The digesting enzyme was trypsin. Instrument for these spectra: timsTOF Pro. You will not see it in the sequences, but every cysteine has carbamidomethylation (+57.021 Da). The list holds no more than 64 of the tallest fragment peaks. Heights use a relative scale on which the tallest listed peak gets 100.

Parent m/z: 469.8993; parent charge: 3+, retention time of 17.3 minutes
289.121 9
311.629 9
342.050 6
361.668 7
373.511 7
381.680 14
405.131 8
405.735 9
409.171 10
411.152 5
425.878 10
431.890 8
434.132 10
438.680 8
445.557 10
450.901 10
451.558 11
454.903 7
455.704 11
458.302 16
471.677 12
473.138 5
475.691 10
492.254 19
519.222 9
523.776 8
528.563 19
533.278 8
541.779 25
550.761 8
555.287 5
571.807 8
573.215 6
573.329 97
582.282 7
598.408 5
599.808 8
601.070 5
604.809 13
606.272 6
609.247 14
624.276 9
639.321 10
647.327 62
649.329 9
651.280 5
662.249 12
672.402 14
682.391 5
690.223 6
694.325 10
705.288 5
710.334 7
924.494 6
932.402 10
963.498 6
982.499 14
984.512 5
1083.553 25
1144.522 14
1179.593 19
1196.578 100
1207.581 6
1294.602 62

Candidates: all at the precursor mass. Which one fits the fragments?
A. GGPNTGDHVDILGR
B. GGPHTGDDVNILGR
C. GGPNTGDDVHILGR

A
Count of matched b and y ions: 7 for A, 4 for B and 5 for C.

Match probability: 0.99
Peak assignments:
458.302	y4
573.329	y5
672.402	y6
924.494	y8
541.779	y10^2+
1196.578	y11
647.327	y12^2+
431.890	y12^3+
475.691	b10^2+
963.498	y9-H2O
533.278	y10-NH3^2+
1179.593	y11-NH3
932.402	b10-H2O